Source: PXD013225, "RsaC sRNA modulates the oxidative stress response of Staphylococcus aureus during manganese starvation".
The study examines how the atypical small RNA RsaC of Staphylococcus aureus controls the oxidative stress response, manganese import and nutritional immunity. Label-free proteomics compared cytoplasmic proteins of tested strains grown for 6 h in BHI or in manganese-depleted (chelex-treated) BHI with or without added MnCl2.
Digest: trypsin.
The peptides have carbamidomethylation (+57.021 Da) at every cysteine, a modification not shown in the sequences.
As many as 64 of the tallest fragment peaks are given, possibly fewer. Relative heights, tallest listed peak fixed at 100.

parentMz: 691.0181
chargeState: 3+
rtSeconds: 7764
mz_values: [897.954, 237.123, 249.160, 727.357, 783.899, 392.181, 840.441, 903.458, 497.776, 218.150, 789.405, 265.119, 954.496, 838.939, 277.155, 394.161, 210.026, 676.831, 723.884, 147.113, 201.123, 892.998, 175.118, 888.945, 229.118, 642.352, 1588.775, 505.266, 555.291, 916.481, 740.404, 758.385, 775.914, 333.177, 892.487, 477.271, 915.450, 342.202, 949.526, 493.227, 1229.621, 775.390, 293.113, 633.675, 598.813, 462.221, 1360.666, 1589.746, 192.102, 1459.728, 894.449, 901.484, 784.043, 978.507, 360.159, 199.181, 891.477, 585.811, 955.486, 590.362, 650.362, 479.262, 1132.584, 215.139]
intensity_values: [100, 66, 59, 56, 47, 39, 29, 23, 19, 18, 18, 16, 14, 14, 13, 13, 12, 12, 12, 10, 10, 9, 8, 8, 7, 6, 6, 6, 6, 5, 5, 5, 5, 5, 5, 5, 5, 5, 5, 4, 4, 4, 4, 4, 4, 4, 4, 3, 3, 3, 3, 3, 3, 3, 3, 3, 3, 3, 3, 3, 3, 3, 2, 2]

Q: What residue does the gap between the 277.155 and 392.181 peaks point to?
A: Delta = 115.026; match: aspartate (D) (residue mass 115.027).

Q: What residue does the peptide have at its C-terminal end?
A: The residue is arginine (R).

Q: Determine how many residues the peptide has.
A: Length: 17 residues.

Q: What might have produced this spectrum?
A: YLDLITNEDSTRTFINR
Probability: 99%

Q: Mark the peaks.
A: y1 at 175.118; y5 at 650.362; y8 2+ at 497.776; y9 2+ at 555.291; y11 2+ at 676.831; y12 2+ at 727.357; y13 2+ at 783.899; y14 2+ at 840.441; y15 2+ at 897.954; y16 2+ at 954.496; b2 at 277.155; b3 at 392.181; b4 at 505.266; y13-NH3 2+ at 775.390; y15-H2O 2+ at 888.945; a2 at 249.160; a4 at 477.271; internal-LD-CO at 201.123; internal-IT at 215.139; internal-LD at 229.118; internal-LDL at 342.202

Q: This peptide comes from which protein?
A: Lysine--tRNA ligase (lysS, Q53638), residues 163 to 179 (not unique: other genes encoding it, 2).